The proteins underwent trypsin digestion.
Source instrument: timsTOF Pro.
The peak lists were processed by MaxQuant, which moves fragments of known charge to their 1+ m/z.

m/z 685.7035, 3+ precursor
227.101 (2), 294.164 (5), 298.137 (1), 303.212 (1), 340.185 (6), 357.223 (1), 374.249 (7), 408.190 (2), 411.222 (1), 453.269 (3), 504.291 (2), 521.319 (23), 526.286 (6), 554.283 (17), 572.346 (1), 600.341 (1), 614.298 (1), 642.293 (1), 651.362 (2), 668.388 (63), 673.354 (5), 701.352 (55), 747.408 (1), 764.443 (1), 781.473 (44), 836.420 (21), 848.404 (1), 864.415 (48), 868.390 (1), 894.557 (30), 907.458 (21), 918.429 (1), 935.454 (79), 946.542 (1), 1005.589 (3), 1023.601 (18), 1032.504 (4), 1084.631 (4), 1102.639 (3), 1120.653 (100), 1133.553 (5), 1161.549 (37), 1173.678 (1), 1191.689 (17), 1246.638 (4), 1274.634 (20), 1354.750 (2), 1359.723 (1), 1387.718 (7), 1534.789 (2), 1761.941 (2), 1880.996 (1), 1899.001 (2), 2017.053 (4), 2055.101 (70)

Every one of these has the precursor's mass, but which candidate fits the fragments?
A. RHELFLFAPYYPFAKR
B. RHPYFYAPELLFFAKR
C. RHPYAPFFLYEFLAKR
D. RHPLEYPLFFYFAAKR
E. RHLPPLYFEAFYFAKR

Answer: B (RHPYFYAPELLFFAKR). The matched b and y ions number 8 for A, 23 for B, 7 for C, 6 for D and 8 for E.

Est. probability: 0.99
Assigned peaks: {"227.10": "int. PE", "294.16": "b(2)", "298.14": "int. APE", "303.21": "y(2)", "340.19": "int. PEL", "357.22": "y(3)-NH3", "374.25": "y(3)", "408.19": "int. PYF", "411.22": "int. APEL", "453.27": "int. PELL", "504.29": "y(4)-NH3", "521.32": "y(4)", "526.29": "a(4)", "554.28": "b(4)", "600.34": "int. PELLF", "642.29": "int. PYFYA", "651.36": "y(5)-NH3", "668.39": "y(5)", "673.35": "a(5)", "701.35": "b(5)", "747.41": "int. PELLFF", "764.44": "y(6)-NH3", "781.47": "y(6)", "836.42": "a(6)", "864.42": "b(6)", "894.56": "y(7)", "907.46": "a(7)", "918.43": "b(7)-NH3", "935.45": "b(7)", "1005.59": "y(8)-H2O", "1023.60": "y(8)", "1032.50": "b(8)", "1102.64": "y(9)-H2O", "1120.65": "y(9)", "1133.55": "a(9)", "1161.55": "b(9)", "1173.68": "y(10)-H2O", "1191.69": "y(10)", "1246.64": "a(10)", "1274.63": "b(10)", "1354.75": "y(11)", "1359.72": "a(11)", "1387.72": "b(11)", "1534.79": "b(12)", "1761.94": "y(14)", "1881.00": "b(15)", "1899.00": "y(15)", "2055.10": "parent"}